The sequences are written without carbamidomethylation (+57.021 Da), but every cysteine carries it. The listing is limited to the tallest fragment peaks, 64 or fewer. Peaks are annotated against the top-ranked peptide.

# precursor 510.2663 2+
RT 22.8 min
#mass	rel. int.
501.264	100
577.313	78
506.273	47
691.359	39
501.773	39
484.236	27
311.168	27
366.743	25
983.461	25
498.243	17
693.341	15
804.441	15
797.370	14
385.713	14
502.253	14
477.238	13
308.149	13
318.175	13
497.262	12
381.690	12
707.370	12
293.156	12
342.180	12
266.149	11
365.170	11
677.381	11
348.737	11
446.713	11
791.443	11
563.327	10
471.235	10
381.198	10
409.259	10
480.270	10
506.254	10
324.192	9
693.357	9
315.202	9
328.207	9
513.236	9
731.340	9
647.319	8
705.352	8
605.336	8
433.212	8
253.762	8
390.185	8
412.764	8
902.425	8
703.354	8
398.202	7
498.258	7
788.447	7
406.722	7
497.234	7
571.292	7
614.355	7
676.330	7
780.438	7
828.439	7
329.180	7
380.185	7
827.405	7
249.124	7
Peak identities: 501.264 p-H2O^2, 577.313 y5, 506.273 y4, 691.359 y6, 311.168 b3-H2O, 804.441 y7, 497.234 b5-NH3, 329.180 b3, 827.405 b8-H2O
Putative peptide: QSINAMTVR
Probability correct: 98%
Calculated monoisotopic mass: 1018.5230 Da
Intensity explained: 35%
Cleavages seen: 4 of 8
Source protein: Penicillin-binding protein 1A (pbpY, A0A0H3C958)
Protein's organism: Caulobacter vibrioides
Cleavage: one end was not made by the enzyme

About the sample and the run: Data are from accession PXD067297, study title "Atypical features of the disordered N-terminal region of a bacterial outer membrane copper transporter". The sample is from Caulobacter vibrioides NA1000. Digestion: trypsin. Instrument: timsTOF Pro.